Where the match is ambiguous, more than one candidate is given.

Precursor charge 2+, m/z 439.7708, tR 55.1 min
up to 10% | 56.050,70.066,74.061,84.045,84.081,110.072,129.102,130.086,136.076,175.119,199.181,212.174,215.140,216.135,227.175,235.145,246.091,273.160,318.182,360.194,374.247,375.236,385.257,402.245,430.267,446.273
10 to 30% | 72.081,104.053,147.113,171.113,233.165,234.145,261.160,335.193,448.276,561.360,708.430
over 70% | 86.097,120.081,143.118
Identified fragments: 74.06 T immonium, 84.08 K-NH3 immonium, 86.10 L/I immonium, 120.08 F immonium, 129.10 y1-H2O, 130.09 y1-NH3, 143.12 a2, 147.11 y1, 171.11 b2, 199.18 int LL-CO, 215.14 int LT, 216.14 y2-H2O, 227.18 int LL, 233.17 int LF-CO, 234.15 y2, 261.16 int LF, 318.18 b3, 335.19 y3, 374.25 int LFL, 430.27 y4-H2O, 448.28 y4, 561.36 y5, 708.43 y6
Putative IDs:
  GLFLLTSK, 0.99
Elemental formula: C42H71N9O11 | Calculated monoisotopic mass: 877.5273 Da | Backbone bonds with an ion: 6 of 7

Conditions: Organism of origin: Fructobacillus tropaeoli. Experimental condition: strain: CRL 2034; material: cell-free extract; medium: MRSf; time: 24 h growth; extract: size-exclusion chromatography selenium peak fraction, trypsin digest. Digestion was done with trypsin. Spectra were acquired by HCD fragmentation; the instrument was Q Exactive HF.